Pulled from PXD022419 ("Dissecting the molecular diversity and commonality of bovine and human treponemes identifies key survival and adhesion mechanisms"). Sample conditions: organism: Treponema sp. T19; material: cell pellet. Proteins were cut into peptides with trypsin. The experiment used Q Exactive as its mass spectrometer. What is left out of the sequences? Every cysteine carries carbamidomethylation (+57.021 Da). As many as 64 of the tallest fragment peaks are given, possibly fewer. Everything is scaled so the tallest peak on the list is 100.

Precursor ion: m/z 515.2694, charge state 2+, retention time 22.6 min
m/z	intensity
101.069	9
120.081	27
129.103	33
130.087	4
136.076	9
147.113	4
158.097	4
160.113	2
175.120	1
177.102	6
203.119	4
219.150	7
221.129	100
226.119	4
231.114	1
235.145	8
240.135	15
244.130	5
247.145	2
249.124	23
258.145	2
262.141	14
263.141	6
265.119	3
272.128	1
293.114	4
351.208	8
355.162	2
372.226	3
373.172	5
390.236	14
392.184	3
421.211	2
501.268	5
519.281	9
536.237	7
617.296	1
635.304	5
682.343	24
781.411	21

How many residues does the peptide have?
A total of 8 residues.

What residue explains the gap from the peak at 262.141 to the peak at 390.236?
With a residue mass of 128.095, lysine (K) matches the gap of 128.095.

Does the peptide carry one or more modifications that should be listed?
No modification to report.

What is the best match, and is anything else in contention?
1. TFVYEKDK - almost certain, 99%

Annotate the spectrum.
| m/z | ion |
|---|---|
| 120.081 | F immonium |
| 129.103 | y1-H2O |
| 130.087 | y1-NH3 |
| 136.076 | Y immonium |
| 147.113 | y1 |
| 219.150 | int FV-CO |
| 221.129 | a2 |
| 231.114 | b2-H2O |
| 235.145 | int VY-CO |
| 240.135 | int EK-H2O |
| 244.130 | y2-H2O |
| 247.145 | int FV |
| 249.124 | b2 |
| 258.145 | int EK |
| 262.141 | y2 |
| 263.141 | int VY |
| 265.119 | int YE-CO |
| 293.114 | int YE |
| 355.162 | int EKD-H2O |
| 372.226 | y3-H2O |
| 373.172 | int EKD |
| 390.236 | y3 |
| 392.184 | int VYE |
| 421.211 | int YEK |
| 501.268 | y4-H2O |
| 519.281 | y4 |
| 536.237 | int YEKD |
| 682.343 | y5 |
| 781.411 | y6 |

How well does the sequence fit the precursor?
Error in ppm: +6.2 (calculated m/z 515.2662).